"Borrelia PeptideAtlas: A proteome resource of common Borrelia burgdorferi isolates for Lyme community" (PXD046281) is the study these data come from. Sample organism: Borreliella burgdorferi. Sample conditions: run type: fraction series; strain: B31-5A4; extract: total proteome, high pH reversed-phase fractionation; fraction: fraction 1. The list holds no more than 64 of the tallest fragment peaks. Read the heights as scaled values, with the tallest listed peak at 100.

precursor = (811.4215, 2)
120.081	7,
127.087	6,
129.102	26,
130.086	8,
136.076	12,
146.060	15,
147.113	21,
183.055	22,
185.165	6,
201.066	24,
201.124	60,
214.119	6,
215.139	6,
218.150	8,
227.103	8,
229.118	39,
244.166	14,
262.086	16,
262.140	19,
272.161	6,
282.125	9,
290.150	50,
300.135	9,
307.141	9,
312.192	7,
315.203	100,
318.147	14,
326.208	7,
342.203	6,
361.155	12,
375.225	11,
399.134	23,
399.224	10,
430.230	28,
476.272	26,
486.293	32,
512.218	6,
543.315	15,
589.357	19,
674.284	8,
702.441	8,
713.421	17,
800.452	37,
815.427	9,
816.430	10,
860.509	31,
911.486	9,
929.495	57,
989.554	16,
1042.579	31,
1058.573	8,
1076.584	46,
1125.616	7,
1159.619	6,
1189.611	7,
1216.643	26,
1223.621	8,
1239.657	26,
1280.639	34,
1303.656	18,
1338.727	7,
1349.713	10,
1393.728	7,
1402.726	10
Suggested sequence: DILGM(+15.99)SEGTIITLDK [99%]
Mods: oxidation on M5
Formula: C69H120N16O26S
Calculated monoisotopic mass: 1620.8280 Da
Precursor error: +0.3 ppm
Intensity explained: 39%
Bond coverage: 12 of 14
Observed mass: 1620.828 Da
Order not fixed by the main ion series: D1-I2, G8-T9
Fragment ions: y1-18 (129.102); y1-17 (130.086); y1 (147.113); a2 (201.124); b2 (229.118); y2 (262.140); int(GTI) (272.161); int(LGM(+15.99)) (318.147); b3 (342.203); y3 (375.225); b4 (399.224); y4 (476.272); y5 (589.357); y6 (702.441); y8 (860.509); y9 (989.554); y10-18 (1058.573); y10 (1076.584); y11-64 (1159.619); y12-64 (1216.643); y11 (1223.621); y12 (1280.639); y13 (1393.728)